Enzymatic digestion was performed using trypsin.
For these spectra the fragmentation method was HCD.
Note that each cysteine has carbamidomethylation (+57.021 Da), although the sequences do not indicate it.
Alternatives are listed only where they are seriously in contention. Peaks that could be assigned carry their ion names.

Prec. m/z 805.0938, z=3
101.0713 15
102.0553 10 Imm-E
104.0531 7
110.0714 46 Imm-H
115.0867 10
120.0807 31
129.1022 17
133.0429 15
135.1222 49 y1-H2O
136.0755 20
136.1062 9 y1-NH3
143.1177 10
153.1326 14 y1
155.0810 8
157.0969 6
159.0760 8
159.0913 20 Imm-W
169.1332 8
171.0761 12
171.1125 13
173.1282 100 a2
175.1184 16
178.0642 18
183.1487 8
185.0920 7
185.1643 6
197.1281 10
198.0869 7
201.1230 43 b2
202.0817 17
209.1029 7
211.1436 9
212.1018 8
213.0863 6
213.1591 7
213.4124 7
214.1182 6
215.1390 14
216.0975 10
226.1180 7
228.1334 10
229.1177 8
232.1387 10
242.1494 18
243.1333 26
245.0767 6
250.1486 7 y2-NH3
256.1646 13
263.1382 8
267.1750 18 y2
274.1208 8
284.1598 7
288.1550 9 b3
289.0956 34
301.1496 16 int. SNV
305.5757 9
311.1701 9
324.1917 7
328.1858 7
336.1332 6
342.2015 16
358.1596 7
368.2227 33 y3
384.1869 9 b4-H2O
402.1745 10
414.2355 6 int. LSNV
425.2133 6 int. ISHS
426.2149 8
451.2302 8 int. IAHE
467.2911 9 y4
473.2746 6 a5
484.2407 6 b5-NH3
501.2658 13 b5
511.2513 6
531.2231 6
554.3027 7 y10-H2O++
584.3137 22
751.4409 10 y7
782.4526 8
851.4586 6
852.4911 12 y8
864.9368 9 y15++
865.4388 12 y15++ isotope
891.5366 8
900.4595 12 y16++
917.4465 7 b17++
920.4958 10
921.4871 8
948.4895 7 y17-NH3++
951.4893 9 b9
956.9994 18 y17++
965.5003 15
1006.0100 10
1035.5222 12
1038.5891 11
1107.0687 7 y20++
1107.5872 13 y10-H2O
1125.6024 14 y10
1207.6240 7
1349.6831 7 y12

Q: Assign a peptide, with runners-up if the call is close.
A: SLSNVIAHEISHSWTGNLVTNK[Label:13C(6)] (99%)

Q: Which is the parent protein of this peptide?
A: Leukotriene A-4 hydrolase (Lta4h, P24527), residues 289 to 310.

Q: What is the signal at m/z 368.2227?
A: The peak at m/z 368.2227 comes from y3, that is, the last 3 residues (TNK), charge 1+.

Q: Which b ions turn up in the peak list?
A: b2, b3, b5, b9 and b17.